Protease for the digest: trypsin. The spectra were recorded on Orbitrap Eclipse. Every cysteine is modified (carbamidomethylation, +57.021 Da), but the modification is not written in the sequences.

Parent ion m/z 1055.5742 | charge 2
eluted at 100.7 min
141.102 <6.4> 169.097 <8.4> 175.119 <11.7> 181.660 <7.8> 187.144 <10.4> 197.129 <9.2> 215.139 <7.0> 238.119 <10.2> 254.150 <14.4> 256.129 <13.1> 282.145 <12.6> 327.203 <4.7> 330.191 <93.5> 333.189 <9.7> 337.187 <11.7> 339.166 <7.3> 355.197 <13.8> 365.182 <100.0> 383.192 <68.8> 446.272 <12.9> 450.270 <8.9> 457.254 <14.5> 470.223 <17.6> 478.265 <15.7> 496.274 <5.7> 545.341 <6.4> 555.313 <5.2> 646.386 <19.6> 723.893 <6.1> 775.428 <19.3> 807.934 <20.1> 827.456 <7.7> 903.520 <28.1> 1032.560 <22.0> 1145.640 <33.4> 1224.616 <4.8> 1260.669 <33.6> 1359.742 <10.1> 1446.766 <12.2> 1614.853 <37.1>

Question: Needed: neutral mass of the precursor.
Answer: 2109.134 Da, calculated as (m/z − 1.00728) × 2.

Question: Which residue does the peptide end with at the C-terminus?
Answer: Arginine (R).

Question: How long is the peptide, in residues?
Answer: Residue count: 20.

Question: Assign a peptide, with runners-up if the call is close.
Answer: [Gln->pyro-Glu]-QGLTLPASVDLEKETVITGR, very strong, 99%

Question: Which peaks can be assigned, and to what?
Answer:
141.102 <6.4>[internal PA-CO] 169.097 <8.4>[internal PA] 175.119 <11.7>[y1] 181.660 <7.8>[unassigned] 187.144 <10.4>[internal LT-CO] 197.129 <9.2>[internal LT-H2O] 215.139 <7.0>[internal LT] 238.119 <10.2>[internal PAS-H2O] 254.150 <14.4>[a3] 256.129 <13.1>[internal PAS] 282.145 <12.6>[b3] 327.203 <4.7>[unassigned] 330.191 <93.5>[unassigned] 333.189 <9.7>[y3] 337.187 <11.7>[unassigned] 339.166 <7.3>[unassigned] 355.197 <13.8>[a4] 365.182 <100.0>[b4-H2O] 383.192 <68.8>[b4] 446.272 <12.9>[y4] 450.270 <8.9>[unassigned] 457.254 <14.5>[unassigned] 470.223 <17.6>[internal PASVD] 478.265 <15.7>[b5-H2O] 496.274 <5.7>[b5] 545.341 <6.4>[y5] 555.313 <5.2>[unassigned] 646.386 <19.6>[y6] 723.893 <6.1>[y13++] 775.428 <19.3>[y7] 807.934 <20.1>[y15++] 827.456 <7.7>[unassigned] 903.520 <28.1>[y8] 1032.560 <22.0>[y9] 1145.640 <33.4>[y10] 1224.616 <4.8>[unassigned] 1260.669 <33.6>[y11] 1359.742 <10.1>[y12] 1446.766 <12.2>[y13] 1614.853 <37.1>[y15]

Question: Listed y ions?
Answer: y1, y3, y4, y5, y6, y7, y8, y9, y10, y11, y12, y13 and y15.

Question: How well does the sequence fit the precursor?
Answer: With a calculated m/z of 1055.5732, the error comes to +1.0 ppm.

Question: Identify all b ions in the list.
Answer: b3, b4 and b5.